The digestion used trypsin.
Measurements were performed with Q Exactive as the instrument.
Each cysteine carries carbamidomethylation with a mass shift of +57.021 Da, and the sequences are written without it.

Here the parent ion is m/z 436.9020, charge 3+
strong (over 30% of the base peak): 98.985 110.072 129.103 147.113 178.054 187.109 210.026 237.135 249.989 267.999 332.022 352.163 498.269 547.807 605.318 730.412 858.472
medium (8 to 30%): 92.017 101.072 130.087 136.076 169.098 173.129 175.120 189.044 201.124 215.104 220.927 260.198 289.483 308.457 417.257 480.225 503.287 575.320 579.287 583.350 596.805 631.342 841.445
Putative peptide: VDVHQVQDQLK (very strong)
Molecular formula: C56H93N17O19; Monoisotopic mass: 1307.6834 Da; Explained intensity: 61%; Precursor neutral mass: 1307.684 Da; Residues the ladder does not order: D8-Q9
Explained peaks:
ion	m/z
immonium Q	101.07
immonium H	110.07
y1-H2O+	129.10
y1-NH3+	130.09
y1+	147.11
a2+	187.11
b2+	215.10
VH internal	237.14
y2+	260.20
DVH internal	352.16
DVHQ internal	480.23
y8++	498.27
y4+	503.29
y9++	547.81
b5+	579.29
y10-NH3++	596.81
y10++	605.32
y5+	631.34
y6+	730.41
y7-NH3+	841.45
y7+	858.47